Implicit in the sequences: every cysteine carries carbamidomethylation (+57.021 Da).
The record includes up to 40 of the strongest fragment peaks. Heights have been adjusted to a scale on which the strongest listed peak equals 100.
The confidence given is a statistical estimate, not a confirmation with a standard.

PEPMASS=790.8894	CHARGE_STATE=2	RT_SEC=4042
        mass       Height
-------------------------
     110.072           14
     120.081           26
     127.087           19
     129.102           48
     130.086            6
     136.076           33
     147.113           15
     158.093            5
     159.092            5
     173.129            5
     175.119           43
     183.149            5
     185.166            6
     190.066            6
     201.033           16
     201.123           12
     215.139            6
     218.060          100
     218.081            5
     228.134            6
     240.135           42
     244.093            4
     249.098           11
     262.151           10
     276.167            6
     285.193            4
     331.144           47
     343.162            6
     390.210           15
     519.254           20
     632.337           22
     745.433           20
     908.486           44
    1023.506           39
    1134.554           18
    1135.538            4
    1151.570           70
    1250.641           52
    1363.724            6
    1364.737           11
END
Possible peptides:
1. GCIVQDYLLEQSR (confidence 0.99)
PTMs: only the fixed ones | Elemental formula: C67H109N19O23S | Error: -1.4 ppm | Matched intensity: 66% | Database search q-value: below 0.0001 | Protein: Uncharacterized protein (DPMN_102110, A0A9D4LJX8) | Residues: 142-154 | Observed mass: 1579.764 Da | Order not shown by the fragments: G1-C2, Y7-L8
Ion assignments: imm(Y) at 136.08; y1-NH3 at 158.09; y1 at 175.12; a2 at 190.07; b2 at 218.06; internal VQ at 228.13; internal QD at 244.09; y2 at 262.15; b3 at 331.14; internal VQD at 343.16; y3 at 390.21; y4 at 519.25; y5 at 632.34; y7 at 908.49; y8 at 1023.51; y9-NH3 at 1134.55; y9 at 1151.57; y10 at 1250.64; y11 at 1363.72

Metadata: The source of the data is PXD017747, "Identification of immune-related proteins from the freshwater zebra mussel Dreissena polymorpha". The sample was prepared from Dreissena polymorpha. Proteolysis: trypsin. The peptides were measured on Q Exactive HF.